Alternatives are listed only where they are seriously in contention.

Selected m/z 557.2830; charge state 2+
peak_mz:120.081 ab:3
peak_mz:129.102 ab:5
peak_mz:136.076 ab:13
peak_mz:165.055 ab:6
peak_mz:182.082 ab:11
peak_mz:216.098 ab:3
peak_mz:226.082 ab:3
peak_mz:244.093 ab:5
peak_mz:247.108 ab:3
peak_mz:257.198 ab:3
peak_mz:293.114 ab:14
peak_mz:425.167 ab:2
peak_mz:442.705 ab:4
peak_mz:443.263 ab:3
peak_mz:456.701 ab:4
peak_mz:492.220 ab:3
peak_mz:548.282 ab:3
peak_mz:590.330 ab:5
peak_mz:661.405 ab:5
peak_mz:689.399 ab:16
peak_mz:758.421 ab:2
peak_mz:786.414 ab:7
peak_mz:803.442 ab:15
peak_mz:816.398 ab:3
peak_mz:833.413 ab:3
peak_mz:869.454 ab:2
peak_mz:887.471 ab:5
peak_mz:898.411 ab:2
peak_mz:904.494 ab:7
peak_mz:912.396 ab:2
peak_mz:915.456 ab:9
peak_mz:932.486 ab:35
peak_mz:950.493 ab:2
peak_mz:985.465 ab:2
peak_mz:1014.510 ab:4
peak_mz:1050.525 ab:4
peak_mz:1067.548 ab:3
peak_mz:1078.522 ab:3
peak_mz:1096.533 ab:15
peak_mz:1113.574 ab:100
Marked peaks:
120.08 → imm F
136.08 → imm Y
182.08 → y1
216.10 → internal-NE-CO
226.08 → internal-NE-H2O
244.09 → internal-NE
257.20 → b2
293.11 → y2-H2O
425.17 → y3
443.26 → b4
548.28 → parent-H2O++
590.33 → b5
661.41 → a6
689.40 → b6
786.41 → b7-NH3
803.44 → b7
904.49 → a8
915.46 → b8-NH3
932.49 → b8
985.47 → y8
Ranking: {"KKGEFVNEY": 0.99}
Mods: none
Matched intensity: 48%
Bond coverage: 7 of 8
Stretches of unproven order: G3-E4

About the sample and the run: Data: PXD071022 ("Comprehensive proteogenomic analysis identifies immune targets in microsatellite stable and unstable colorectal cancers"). In terms of species, the sample is from Homo sapiens. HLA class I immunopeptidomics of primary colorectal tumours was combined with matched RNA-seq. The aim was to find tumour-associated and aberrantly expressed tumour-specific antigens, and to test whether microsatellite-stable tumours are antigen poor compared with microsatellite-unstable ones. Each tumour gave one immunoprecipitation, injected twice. Conditions of this sample: material: primary tumor tissue (colon); clinical group: colorectal adenocarcinoma; extract: HLA class I peptides (W6/32 immunoprecipitation). Peptides analyzed as is, no protease digest. The mass spectrometer used for acquisition was Orbitrap Ascend.